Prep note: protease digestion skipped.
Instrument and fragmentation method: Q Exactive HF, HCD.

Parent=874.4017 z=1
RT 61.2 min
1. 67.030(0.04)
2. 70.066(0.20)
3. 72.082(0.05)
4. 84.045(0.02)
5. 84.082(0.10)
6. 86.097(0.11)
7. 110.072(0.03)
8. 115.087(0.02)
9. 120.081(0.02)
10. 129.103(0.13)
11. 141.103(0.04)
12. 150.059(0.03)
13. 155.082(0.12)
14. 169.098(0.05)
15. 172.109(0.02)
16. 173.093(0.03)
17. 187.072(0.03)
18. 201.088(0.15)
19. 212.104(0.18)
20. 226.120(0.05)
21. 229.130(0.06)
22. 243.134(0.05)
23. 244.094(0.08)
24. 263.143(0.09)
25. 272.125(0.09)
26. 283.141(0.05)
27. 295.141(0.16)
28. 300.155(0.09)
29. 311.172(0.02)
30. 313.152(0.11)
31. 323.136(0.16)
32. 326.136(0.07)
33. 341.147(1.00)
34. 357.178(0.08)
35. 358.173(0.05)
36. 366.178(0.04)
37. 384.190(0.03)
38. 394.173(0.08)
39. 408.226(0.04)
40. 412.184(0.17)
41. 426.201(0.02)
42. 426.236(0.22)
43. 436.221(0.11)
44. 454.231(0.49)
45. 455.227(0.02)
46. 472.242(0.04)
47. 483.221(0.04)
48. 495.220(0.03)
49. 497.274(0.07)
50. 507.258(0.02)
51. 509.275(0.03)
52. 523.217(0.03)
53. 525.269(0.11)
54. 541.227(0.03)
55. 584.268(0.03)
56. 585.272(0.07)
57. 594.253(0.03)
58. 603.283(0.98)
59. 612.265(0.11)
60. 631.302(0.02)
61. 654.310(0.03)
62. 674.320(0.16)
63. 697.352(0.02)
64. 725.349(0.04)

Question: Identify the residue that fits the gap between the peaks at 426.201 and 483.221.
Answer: The gap is 57.020, which matches glycine (G), residue mass 57.021.

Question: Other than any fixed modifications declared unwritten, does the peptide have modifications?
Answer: No modification to report.

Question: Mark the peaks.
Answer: 150.059 -> y1, 263.143 -> y2, 603.283 -> y6, 674.320 -> y7, 201.088 -> b2, 272.125 -> b3, 426.201 -> b5, 483.221 -> b6, 612.265 -> b7, 725.349 -> b8, 585.272 -> y6-H2O, 594.253 -> b7-H2O, 173.093 -> a2, 455.227 -> a6, 584.268 -> a7, 697.352 -> a8, 212.104 -> int(PGG), 226.120 -> int(APG), 244.094 -> int(GGE), 283.141 -> int(APGG), 300.155 -> int(GEL), 341.147 -> int(PGGE), 357.178 -> int(GGEL), 454.231 -> int(PGGEL), 70.066 -> imm P, 84.045 -> imm E-H2O, 86.097 -> imm L/I

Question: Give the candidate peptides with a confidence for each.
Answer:
1) AEAPGGELM | 99%

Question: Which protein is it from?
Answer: N-alpha-acetyltransferase 20 (NAA20, P61599), residues 46 to 54.

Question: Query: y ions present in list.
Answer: y1, y2, y6 and y7.

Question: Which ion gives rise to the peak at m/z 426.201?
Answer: The peak at m/z 426.201 comes from b5, that is, the first 5 residues (AEAPG), charge 1+.